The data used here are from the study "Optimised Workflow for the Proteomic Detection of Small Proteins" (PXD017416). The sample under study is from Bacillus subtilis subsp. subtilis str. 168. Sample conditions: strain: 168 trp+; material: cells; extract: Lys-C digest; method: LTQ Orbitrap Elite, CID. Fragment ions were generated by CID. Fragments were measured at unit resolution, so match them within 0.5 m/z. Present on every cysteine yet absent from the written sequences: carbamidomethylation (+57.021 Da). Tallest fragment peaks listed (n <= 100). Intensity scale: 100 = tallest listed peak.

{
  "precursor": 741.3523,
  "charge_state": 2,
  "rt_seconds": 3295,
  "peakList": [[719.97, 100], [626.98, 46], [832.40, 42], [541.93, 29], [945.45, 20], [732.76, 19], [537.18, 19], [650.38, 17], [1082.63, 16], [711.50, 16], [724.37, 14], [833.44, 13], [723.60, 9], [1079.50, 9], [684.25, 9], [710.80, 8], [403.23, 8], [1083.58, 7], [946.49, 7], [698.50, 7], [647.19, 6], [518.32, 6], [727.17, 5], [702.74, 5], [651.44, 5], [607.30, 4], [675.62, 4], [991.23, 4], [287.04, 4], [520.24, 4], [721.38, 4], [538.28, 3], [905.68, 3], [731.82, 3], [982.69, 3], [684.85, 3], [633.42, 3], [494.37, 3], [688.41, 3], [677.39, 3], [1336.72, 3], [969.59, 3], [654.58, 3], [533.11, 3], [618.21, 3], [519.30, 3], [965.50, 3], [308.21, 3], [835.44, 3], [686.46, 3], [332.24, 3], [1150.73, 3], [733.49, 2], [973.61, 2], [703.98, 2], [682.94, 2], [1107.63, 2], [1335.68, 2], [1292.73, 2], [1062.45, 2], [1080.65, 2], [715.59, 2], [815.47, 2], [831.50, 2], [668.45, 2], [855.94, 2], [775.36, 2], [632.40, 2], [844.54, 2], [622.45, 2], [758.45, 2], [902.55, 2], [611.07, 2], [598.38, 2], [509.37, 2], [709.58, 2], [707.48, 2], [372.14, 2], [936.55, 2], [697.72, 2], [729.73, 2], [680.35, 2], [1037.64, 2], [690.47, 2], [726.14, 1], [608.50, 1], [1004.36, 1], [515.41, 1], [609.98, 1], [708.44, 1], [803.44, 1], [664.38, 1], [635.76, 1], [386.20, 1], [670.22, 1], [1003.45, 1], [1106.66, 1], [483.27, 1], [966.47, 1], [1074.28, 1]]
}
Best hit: (carb)-ADGIHIGQEDANAK, probability 80%
Neutral mass: 1480.690 Da
Fragment annotation: 626.98 y12++; 832.40 y8; 541.93 y10++; 945.45 y9; 537.18 b5; 650.38 b6; 1082.63 y10; 833.44 y8 M+1; 1079.50 b10; 684.25 y13++; 403.23 y4; 1083.58 y10 M+1; 647.19 y6; 518.32 y5; 651.44 b6 M+1; 287.04 b3; 538.28 b5 M+1; 835.44 b8; 332.24 y3; 1335.68 b13; 1062.45 b10-NH3; 1080.65 b10 M+1; 815.47 y8-NH3; 775.36 y7